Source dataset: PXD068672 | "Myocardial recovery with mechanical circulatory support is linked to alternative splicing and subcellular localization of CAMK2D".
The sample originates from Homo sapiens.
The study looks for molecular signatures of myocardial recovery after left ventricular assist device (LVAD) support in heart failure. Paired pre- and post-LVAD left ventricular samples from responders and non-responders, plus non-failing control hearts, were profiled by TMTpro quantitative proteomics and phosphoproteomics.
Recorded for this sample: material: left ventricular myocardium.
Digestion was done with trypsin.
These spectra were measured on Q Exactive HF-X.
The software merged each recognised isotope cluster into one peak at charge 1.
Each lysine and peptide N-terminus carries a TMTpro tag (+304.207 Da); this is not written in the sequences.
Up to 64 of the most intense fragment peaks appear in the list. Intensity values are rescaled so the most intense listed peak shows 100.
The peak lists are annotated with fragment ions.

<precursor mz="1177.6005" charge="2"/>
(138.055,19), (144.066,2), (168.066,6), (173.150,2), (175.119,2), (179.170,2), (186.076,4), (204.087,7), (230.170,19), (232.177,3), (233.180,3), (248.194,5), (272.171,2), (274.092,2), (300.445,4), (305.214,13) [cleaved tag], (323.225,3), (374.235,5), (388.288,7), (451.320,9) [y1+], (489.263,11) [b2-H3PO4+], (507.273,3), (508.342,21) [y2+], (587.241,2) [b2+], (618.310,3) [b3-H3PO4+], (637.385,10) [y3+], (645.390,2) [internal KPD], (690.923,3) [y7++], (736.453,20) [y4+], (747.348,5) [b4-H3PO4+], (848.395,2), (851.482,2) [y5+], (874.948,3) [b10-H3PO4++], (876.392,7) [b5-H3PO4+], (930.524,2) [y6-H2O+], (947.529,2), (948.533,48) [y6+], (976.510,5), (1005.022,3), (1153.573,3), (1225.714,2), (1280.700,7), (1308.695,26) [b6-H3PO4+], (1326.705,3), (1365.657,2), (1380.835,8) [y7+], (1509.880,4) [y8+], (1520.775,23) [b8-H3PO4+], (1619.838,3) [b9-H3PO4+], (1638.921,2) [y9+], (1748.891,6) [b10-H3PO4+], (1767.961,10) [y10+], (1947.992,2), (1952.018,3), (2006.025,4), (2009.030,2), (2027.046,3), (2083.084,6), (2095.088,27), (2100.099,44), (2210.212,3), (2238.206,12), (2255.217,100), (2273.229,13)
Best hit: S[Phospho]DEEEKPDVEGK - near certain
Modifications: phosphorylation on S1 | Chemical formula: C79[13C]21H164N17[15N]6O38P | Monoisotopic mass: 2353.1872 Da | Error: -0.3 ppm | Explained intensity: 41% | Backbone bonds with an ion: 10 of 11 | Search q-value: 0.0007 | Protein's organism: Homo sapiens | Precursor neutral mass: 2353.186 Da